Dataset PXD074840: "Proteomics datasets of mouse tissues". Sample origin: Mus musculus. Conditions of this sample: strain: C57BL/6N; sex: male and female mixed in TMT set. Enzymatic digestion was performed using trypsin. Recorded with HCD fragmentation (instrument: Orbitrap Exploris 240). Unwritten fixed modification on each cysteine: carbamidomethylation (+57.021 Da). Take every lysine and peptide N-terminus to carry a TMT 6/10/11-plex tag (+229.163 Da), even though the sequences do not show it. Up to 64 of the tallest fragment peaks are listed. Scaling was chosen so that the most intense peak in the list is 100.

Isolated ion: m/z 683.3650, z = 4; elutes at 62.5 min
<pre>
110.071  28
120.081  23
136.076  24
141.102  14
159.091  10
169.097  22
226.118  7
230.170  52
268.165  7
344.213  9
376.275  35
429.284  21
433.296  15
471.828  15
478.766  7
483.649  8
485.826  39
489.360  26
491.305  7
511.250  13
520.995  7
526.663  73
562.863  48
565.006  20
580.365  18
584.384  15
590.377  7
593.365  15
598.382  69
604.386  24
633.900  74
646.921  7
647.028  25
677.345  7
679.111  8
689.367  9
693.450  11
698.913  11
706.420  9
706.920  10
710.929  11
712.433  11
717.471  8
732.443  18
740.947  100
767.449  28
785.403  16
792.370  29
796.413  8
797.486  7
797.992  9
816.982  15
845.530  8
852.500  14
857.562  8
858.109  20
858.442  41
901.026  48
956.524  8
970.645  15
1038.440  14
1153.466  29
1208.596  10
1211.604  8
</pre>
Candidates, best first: {"NFGEDMDDERLKELFGK": 0.99}
Cleavages seen: 12 of 16
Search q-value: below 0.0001
Protein match: Polyadenylate-binding protein 1 (Pabpc1, P29341)
Precursor neutral mass: 2729.431 Da
Residues the ladder does not order: F2-E4, M6-D7, K12-E13
Fragment ions: F immonium = 120.081; whole tag = 230.170; b1 = 344.213; y1 = 376.275; y2 = 433.296; y8(3+) = 483.649; y9(3+) = 526.663; y10(3+) = 565.006; y3 = 580.365; y6(2+) = 590.377; y7(2+) = 646.921; y12(3+) = 647.028; b4 = 677.345; precursor-17(4+) = 679.111; y4 = 693.450; b5 = 792.370; y16(3+) = 796.413; b7 = 1038.440; b8 = 1153.466